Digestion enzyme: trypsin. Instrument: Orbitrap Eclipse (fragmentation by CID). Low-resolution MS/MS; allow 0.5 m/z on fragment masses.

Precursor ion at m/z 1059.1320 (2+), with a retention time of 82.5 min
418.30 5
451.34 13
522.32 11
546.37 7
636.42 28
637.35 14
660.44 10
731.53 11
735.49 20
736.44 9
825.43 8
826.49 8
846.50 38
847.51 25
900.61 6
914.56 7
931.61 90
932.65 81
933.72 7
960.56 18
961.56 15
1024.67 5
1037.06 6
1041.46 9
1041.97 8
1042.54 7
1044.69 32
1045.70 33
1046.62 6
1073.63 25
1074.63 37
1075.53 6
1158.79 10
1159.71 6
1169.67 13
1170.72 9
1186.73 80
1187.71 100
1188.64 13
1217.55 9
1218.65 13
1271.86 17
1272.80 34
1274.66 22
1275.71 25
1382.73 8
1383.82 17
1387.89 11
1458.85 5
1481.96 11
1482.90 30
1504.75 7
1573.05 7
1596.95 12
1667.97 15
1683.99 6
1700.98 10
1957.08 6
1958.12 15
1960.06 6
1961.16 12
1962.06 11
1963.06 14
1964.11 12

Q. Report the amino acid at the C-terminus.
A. Lysine (K)

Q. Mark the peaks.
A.
ion	m/z
y1 +K(tmtpro)	451.34
y2 +A	522.32
y3 +N	636.42
y4 +V	735.49
y6 +PV	931.61
y7 +L	1044.69
y9 +NI	1271.86
b1 +(tmtpro)-L	418.30
b2 +Q	546.37
b3 +N	660.44
b4 +A	731.53
b5 +D	846.50
b6 +N	960.56
b7 +I	1073.63
b8 +L	1186.73
b10 +PV	1382.73
b11 +V	1481.96
y6-NH3	914.56
b8-NH3	1169.67
y3 13C	637.35
y4 13C	736.44
b5 13C	847.51
b8-NH3 13C	1170.72

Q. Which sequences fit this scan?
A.
#1 (tmtpro)-LQNADNILPVVNAK(tmtpro) [high, 99%]

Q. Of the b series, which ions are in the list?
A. b1, b2, b3, b4, b5, b6, b7, b8, b10 and b11.

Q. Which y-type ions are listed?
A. y1, y2, y3, y4, y6, y7 and y9.

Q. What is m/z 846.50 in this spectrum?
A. The m/z 846.50 peak is b5, meaning the first 5 residues (LQNAD), charge 1+.

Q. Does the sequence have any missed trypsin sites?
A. It has none.